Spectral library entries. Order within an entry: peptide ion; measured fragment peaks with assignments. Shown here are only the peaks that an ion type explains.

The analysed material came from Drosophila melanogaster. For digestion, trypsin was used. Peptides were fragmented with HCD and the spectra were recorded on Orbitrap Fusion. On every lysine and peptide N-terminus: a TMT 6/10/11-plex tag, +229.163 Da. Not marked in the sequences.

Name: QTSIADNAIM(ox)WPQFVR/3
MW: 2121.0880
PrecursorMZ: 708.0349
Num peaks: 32
120.081 23 immonium F
158.092 7 y1-17
159.091 20 immonium W
175.119 29 y1
230.170 100 tag ion
274.187 7 y2
301.113 13 int(ADN)
323.686 6 y5(2+)
358.228 15 b1
373.186 8 int(PQF)
421.255 10 y3
459.275 12 b2
528.297 13 b3-18
546.307 42 b3
549.313 6 y4
629.338 10 y5-17
631.395 9 a4
641.380 9 b4-18
646.365 74 y5
659.391 55 b4
730.429 25 b5
815.414 6 y6-17
832.445 40 y6
845.455 59 b6
915.482 48 y7-64
942.474 6 b7-17
959.497 32 b7
979.478 16 y7
1002.540 7 a8
1028.566 18 y8-64
1030.532 26 b8
1099.603 6 y9-64
Reliability: 99%

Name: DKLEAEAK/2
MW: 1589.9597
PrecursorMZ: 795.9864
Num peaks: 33
230.170 100 tag ion
345.197 19 b1
376.275 33 y1
443.354 2 int(KL-28)
447.312 45 y2
471.349 2 int(KL)
472.794 4 b4(2+)
558.345 2 y3-18
572.834 5 b6(2+)
576.355 14 y3
600.392 5 int(KLE)
608.353 2 b7(2+)
623.892 67 y7(2+)
647.392 32 y4
671.430 2 int(KLEA)
674.460 8 a2
702.455 29 b2
758.424 3 y5-18
776.435 22 y5
786.982 13 prec-18(2+)
787.544 13 a3
815.539 20 b3
871.510 3 y6-18
889.519 18 y6
916.587 11 a4
944.582 41 b4
987.623 6 a5
1015.619 20 b5
1116.666 13 a6
1144.661 39 b6
1187.711 3 a7
1215.698 15 b7
1246.776 12 y7
Reliability: 99%

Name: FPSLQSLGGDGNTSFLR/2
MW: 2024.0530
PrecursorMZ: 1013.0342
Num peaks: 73
120.081 3 immonium F
157.097 3 int(PS-28)
158.092 2 y1-17
167.081 3 int(PS-18)
175.119 15 y1
185.092 4 int(PS)
198.087 1 int(QS-18)
201.123 1 int(SL)
216.098 2 int(QS)
230.170 100 tag ion
233.165 2 int(FL-28)
242.150 1 int(LQ)
261.159 1 int(FL)
271.176 4 y2-17
273.118 1 int(GNT)
280.165 5 int(PSL-18)
288.203 3 y2
298.176 4 int(PSL)
329.182 2 int(SLQ)
349.243 42 a1
377.238 49 b1
418.244 2 y3-17
426.234 4 int(PSLQ)
435.270 2 y3
474.290 3 b2
513.266 3 int(PSLQS)
522.302 5 y4
533.328 3 a3
543.312 1 b3-18
561.323 9 b3
623.350 3 y5
646.412 6 a4
674.407 8 b4
720.367 2 y6-17
774.470 3 a5
777.391 1 y7-17
794.414 54 y7
802.465 10 b5
861.503 2 a6
871.487 2 b6-18
889.498 8 b6
891.430 1 y8-18
892.416 1 y8-17
909.441 1 y8
966.462 3 y9
974.588 2 a7
984.571 2 b7-18
1002.580 4 b7
1006.459 1 y10-17
1023.484 12 y10
1059.601 1 b8
1060.604 2 b8 isotope
1116.622 1 b9
1136.568 6 y11
1205.589 1 y12-18
1206.585 2 y12-18 isotope
1223.600 9 y12
1224.603 11 y12 isotope
1231.651 4 b10
1232.653 5 b10 isotope
1333.649 1 y13-18
1334.637 3 y13-17
1335.635 3 y13-17 isotope
1351.657 6 y13
1352.660 6 y13 isotope
1402.710 1 b12
1464.742 3 y14
1465.744 3 y14 isotope
1551.773 3 y15
1552.778 5 y15 isotope
1630.821 2 y16-18
1648.826 18 y16
1649.829 26 y16 isotope
Reliability: 99%

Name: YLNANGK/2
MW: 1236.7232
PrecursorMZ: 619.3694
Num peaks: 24
136.076 1 immonium Y
228.134 1 int(LN)
230.170 100 tag ion
365.238 27 a1
376.275 14 y1
393.233 56 b1
433.297 22 y2
478.322 8 a2
506.317 26 b2
530.313 3 y3-17
547.340 24 y3
592.365 5 a3
601.350 1 y4-17
610.364 3 prec-18(2+)
610.855 23 prec-17(2+)
663.402 7 a4
691.397 14 b4
715.393 7 y5-17
732.420 35 y5
777.445 3 a5
805.440 13 b5
828.477 4 y6-17
845.504 34 y6
862.462 5 b6
Reliability: 95%